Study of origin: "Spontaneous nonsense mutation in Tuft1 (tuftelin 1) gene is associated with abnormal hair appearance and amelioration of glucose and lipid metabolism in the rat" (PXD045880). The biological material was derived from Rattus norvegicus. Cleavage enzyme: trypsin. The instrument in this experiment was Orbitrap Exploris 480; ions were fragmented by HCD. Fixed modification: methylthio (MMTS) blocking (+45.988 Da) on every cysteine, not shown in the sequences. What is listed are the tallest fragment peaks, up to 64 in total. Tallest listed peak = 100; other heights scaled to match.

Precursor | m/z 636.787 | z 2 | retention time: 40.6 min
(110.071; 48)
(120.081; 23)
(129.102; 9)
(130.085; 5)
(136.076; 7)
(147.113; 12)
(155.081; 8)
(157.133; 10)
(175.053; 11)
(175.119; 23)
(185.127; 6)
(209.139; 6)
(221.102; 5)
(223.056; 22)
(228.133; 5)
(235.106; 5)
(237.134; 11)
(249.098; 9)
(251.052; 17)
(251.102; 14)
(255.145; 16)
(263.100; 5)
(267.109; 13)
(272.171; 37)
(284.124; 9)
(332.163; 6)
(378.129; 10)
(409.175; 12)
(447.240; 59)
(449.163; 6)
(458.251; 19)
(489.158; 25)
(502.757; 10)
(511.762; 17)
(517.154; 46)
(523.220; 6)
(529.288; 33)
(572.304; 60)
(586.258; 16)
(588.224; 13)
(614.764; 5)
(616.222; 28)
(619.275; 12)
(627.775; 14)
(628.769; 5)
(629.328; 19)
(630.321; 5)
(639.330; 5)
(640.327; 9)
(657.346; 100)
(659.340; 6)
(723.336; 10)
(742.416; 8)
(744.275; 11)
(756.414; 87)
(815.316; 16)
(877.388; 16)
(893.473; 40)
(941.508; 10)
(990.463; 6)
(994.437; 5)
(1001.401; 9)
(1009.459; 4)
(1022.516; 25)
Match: TCEHVQAWPR (99%)
Modified residues: only the fixed ones
Matched intensity: 69%
Bonds covered: 9 of 9
Source protein: Cytochrome P450 1A2 (Cyp1a2, P04799)
Location: 501-510
Species: Rattus norvegicus
Order taken from the database: none
Ions assigned:
m/z 110.071: imm(H)
m/z 175.119: y1
m/z 209.139: internal-HV-CO
m/z 223.056: a2
m/z 228.133: internal-VQ
m/z 237.134: internal-HV
m/z 249.098: internal-EH-H2O
m/z 251.052: b2
m/z 255.145: y2-NH3
m/z 267.109: internal-EH
m/z 272.171: y2
m/z 447.240: y7^2+
m/z 458.251: y3
m/z 489.158: a4
m/z 502.757: y8-H2O^2+
m/z 511.762: y8^2+
m/z 517.154: b4
m/z 529.288: y4
m/z 586.258: y9^2+
m/z 588.224: a5
m/z 616.222: b5
m/z 627.775: precursor-H2O^2+
m/z 657.346: y5
m/z 744.275: b6
m/z 756.414: y6
m/z 815.316: b7
m/z 893.473: y7
m/z 1001.401: b8
m/z 1022.516: y8
Another precursor seems to contribute: FDDAVVQSDM[Oxidation]K (2+, m/z 635.79): y1 147.113, b2 263.100, b3 378.129, y3 409.175, b4 449.163, y6 723.336